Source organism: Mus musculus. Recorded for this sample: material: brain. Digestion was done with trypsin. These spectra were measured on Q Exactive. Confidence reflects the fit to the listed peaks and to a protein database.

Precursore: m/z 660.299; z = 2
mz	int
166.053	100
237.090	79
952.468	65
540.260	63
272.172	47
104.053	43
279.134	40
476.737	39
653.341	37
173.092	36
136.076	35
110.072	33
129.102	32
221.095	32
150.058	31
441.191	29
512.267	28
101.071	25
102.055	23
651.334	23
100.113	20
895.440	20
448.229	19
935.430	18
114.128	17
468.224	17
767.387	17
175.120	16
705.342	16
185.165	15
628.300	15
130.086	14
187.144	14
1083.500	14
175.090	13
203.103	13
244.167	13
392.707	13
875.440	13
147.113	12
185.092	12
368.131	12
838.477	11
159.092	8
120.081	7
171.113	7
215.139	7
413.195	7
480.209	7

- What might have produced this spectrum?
  AMTHVINQGMAM(ox)
How sure: high

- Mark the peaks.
  Q immonium at 101.071; y1-CH4SO at 102.055; M immonium at 104.053; H immonium at 110.072; y1 at 166.053; y2-CH4SO at 173.092; a2 at 175.090; y2 at 237.090; y3 at 368.131; a4 at 413.195; b4 at 441.191; b8^2 at 448.229; b9-NH3^2 at 468.224; b9^2 at 476.737; a5 at 512.267; b5 at 540.260; parent-CH4SO^2 at 628.300; b6 at 653.341; b7 at 767.387; b8 at 895.440; b9 at 952.468; b10 at 1083.500